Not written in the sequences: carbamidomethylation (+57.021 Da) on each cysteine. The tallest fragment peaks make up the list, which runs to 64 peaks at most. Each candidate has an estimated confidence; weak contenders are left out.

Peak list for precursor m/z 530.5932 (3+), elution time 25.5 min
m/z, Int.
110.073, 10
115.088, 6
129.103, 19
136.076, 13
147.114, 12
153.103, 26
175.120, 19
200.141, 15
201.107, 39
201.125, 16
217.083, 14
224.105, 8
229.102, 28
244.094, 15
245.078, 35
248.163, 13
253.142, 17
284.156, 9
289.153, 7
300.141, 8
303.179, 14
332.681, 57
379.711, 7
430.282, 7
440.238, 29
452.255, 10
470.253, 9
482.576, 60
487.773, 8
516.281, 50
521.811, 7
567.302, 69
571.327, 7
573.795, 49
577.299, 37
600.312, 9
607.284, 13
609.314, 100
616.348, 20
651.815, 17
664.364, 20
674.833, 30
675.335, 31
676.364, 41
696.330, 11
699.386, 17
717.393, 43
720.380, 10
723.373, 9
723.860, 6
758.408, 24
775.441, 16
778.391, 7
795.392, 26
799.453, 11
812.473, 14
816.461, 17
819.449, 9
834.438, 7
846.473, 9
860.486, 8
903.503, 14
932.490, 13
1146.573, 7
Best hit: GSPMAN[Deamidated]GAGAVVHHQR - 0.99
Theoretical neutral mass: 1588.7529 Da
Mass error: +3.1 ppm
Intensity explained: 48%
Protein match: Epsin-3 (EPN3, Q9H201)
Protein positions: 263-278
Taxon: Homo sapiens
Neutral mass: 1588.758 Da
Residues whose order the peaks leave open: G1-S2
Annotated peaks: 175.120 (y1); 303.179 (y2); 440.238 (y3); 577.299 (y4); 289.153 (y4 2+); 676.364 (y5); 775.441 (y6); 846.473 (y7); 903.503 (y8); 452.255 (y8 2+); 487.773 (y9 2+); 516.281 (y10 2+); 1146.573 (y11); 573.795 (y11 2+); 609.314 (y12 2+); 674.833 (y13 2+); 482.576 (y14 3+); 758.408 (y6-NH3); 379.711 (y6-NH3 2+); 224.105 (b3-H2O); 795.392 (precursor 2+); 244.094 (internal-AN[Deamidated]G); 300.141 (internal-PMA); 110.073 (imm(H)); 675.335 (y13 2+ 13C)

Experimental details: The sample was prepared from Homo sapiens. Fragmentation was carried out by HCD.